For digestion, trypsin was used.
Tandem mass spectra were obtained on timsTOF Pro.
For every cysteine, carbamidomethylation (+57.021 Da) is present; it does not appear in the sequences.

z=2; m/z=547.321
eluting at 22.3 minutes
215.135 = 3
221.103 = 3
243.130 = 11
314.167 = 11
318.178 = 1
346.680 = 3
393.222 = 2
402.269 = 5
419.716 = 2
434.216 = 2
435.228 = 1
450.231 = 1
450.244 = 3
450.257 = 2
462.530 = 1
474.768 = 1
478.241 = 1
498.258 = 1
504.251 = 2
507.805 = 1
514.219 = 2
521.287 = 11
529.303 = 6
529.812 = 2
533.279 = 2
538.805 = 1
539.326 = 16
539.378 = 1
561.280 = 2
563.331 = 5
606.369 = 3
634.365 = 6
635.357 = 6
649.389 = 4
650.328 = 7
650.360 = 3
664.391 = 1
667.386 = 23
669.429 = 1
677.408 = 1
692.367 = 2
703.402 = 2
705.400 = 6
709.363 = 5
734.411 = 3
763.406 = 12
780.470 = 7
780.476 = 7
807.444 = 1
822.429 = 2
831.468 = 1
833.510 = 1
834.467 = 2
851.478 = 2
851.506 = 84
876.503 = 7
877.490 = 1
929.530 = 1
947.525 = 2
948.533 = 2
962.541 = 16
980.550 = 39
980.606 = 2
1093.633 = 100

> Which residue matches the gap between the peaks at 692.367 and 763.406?
They sit 71.039 apart, and that matches alanine (A) (residue mass 71.037).

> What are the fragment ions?
y4	402.27
y5	539.33
y6	667.39
y7	780.47
y8	851.51
y9	980.55
b2	243.13
b3	314.17
b6	692.37
b7	763.41
b9	947.53
y6-NH3	650.36
y9-H2O	962.54
a2	215.14
p-NH3++	538.81
p	1093.63
internal-HAIA	393.22
internal-ALQH	450.24
b9 M+1	948.53

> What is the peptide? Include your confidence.
IEALQHAIAK (confident)

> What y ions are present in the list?
y4, y5, y6, y7, y8 and y9.

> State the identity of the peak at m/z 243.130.
The signal at m/z 243.130 corresponds to b2, namely the first 2 residues (IE), charge 1+.